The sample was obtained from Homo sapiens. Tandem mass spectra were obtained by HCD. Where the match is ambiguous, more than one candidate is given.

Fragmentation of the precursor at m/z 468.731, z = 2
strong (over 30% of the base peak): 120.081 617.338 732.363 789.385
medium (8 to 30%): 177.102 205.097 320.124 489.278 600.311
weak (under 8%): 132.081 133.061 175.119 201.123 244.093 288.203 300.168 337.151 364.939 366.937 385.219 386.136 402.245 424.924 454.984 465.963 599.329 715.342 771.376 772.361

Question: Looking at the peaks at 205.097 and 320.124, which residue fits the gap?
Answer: The gap amounts to 115.027; the matching residue is aspartate (D) at residue mass 115.027.

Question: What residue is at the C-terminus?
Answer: Arginine [R].

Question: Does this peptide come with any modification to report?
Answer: No, none to report.

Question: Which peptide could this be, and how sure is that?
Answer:
1) FGDQSNLR (confidence 0.99)

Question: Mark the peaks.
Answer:
immonium F 120.081
y1 175.119
a2 177.102
b2 205.097
int(DQ) 244.093
y2 288.203
y5-H2O 2+ 300.168
b3 320.124
y3-NH3 385.219
y3 402.245
y4 489.278
y5-H2O 599.329
y5-NH3 600.311
y5 617.338
y6-NH3 715.342
y6 732.363
y7-H2O 771.376
y7-NH3 772.361
y7 789.385

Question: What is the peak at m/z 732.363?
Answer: The peak at m/z 732.363 is the ion y6, which here means the last 6 residues (DQSNLR), charge 1+.

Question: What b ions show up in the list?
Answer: b2 and b3.

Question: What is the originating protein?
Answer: Saccharopine dehydrogenase-like oxidoreductase (SCCPDH, Q8NBX0), residues 204 to 211.

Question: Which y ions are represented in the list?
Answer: y1, y2, y3, y4, y5, y6 and y7.